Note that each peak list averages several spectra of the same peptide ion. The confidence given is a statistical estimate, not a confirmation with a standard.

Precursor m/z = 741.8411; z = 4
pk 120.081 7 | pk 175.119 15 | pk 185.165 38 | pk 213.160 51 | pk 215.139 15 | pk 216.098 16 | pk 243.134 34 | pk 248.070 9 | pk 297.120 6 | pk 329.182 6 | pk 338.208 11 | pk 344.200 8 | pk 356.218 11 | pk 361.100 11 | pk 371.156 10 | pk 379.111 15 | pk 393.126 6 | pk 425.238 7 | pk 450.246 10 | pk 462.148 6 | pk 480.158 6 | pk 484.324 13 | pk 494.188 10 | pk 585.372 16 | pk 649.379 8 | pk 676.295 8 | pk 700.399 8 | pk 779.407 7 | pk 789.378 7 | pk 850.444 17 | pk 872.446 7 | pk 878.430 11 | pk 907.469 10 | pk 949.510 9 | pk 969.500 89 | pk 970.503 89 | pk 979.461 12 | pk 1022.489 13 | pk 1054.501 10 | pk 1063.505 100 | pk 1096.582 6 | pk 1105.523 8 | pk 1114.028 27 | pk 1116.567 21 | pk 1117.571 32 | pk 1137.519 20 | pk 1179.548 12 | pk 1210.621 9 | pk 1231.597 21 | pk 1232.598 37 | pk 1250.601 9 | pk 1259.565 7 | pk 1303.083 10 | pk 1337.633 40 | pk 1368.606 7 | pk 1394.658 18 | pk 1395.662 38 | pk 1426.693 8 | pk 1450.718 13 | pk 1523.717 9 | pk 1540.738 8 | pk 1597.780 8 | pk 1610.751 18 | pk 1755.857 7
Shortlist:
1) LVM[+15.9949]SC[+57.0215]MTPASDGTFISIDDEEAKQFR: 0.55
2) LVMSC[+57.0215]M[+15.9949]TPASDGTFISIDDEEAKQFR: 0.40
The peaks do not settle the modification site.
Organism: Escherichia coli
Fragment matches (top candidate):
mz,ion
175.119,y1 +R
450.246,y3 +QF
649.379,y5 +AK
907.469,y7 +EE
1022.489,y8 +D
1137.519,y9 +D
1250.601,y10 +I
1337.633,y11 +S
1450.718,y12 +I
1597.780,y13 +F
1755.857,y15 +GT
878.430,y15^2
979.461,y17^2 +SD
1063.505,y19^2 +PA
1114.028,y20^2 +T
1179.548,y21^2 +M
1259.565,y22^2 +C[+57.0215]
1303.083,y23^2 +S
213.160,b2 +LV
1232.598,y10-H2O
1054.501,y19-H2O^2
1105.523,y20-NH3^2
185.165,a2
248.070,int. SC[+57.0215]
329.182,int. EAK
361.100,int. SC[+57.0215]M-H2O
371.156,int. PASD
379.111,int. SC[+57.0215]M
393.126,int. C[+57.0215]MT
480.158,int. SC[+57.0215]MT
120.081,immonium F

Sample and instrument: Origin (species): Escherichia coli. The data were collected using HCD fragmentation.